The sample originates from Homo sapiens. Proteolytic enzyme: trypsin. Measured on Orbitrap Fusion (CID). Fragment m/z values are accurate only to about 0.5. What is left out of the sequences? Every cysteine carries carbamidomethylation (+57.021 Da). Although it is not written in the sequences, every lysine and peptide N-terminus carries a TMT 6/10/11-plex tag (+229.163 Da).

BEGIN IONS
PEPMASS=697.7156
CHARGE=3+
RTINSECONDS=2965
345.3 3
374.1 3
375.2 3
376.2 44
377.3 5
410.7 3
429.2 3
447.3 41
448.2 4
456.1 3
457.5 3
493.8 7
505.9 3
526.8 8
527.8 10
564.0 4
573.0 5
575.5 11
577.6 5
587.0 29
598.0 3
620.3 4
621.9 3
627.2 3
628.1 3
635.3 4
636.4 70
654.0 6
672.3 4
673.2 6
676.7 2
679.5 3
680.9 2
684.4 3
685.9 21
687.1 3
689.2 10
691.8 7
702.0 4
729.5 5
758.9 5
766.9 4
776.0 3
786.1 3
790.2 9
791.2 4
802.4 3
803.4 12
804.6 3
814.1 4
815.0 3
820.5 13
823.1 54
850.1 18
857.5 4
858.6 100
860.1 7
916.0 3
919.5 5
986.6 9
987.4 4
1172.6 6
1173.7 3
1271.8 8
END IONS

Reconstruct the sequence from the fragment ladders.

The 3+ precursor ion, m/z 697.7156, has neutral mass 2090.125 Da.

Beginning at water plus a proton (19.018), read the y ions from the C-terminus:
y1 376.2: +357.2 = K(+229.16)
y2 447.3: +71.1 = A
y3 575.5: +128.2 = Q
y4 689.2: +113.7 = N
y5 820.5: +131.3 = M
y6 919.5: +99.0 = V
Beyond the last y ion, up to the whole peptide (MH+): 1171.6 = a gap, not read here

Reading the b ions from the N-terminus, with a proton (1.007) as the start:
b? 729.5: +728.5 = a gap, not read here
b? 857.5: +128.0 = Q
b? 986.6: +129.1 = E
b? 1172.6: +186.0 = W
b? 1271.8: +99.2 = V

Sequence with mass gaps: <728.5>QEWVMNQAK.

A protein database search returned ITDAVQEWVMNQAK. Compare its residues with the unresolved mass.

(tmt)-ITDAV accounts for the 728.5 gap (calc. 728.427).
The peptide's calculated mass is 2090.124 Da.

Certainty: near certain
Assignments: y1 at 376.2, y2 at 447.3, y3 at 575.5, y4 at 689.2, y5 at 820.5, y6 at 919.5, y11++ at 766.9, b5 at 729.5, b6 at 857.5, b7 at 986.6, b7++ at 493.8, b8 at 1172.6, b8++ at 587.0, b9 at 1271.8, b9++ at 636.4, b10++ at 702.0, b12++ at 823.1, b13++ at 858.6, y5-H2O at 802.4, y5-NH3 at 803.4, y1 iso1 at 377.3, y2 iso1 at 448.2, b7 iso1 at 987.4, b8 iso1 at 1173.7